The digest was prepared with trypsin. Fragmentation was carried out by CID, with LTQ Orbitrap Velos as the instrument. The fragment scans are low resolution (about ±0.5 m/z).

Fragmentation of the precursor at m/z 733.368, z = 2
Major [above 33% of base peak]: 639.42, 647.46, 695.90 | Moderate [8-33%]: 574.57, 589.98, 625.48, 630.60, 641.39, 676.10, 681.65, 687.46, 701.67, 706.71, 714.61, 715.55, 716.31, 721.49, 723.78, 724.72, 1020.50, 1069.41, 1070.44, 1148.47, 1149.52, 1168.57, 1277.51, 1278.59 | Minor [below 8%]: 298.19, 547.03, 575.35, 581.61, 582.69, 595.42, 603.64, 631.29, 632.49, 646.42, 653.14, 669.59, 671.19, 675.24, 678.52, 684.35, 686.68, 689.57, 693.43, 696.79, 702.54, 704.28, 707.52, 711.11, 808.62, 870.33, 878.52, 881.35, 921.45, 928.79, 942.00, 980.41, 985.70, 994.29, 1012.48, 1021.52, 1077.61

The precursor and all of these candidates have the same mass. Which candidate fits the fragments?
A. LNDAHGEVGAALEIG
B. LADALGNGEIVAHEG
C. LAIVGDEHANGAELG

C fits best.

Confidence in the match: very strong, 99%
Peak labels: {"298.19": "b3", "631.29": "y7", "639.42": "b13(2+)", "641.39": "y13(2+)", "695.90": "b14(2+)", "878.52": "a9", "994.29": "y10-18", "1012.48": "y10", "1020.50": "b10", "1021.52": "b10 iso1", "1069.41": "y11", "1070.44": "y11 iso1", "1077.61": "b11", "1148.47": "b12", "1149.52": "b12 iso1", "1168.57": "y12", "1277.51": "b13", "1278.59": "b13 iso1"}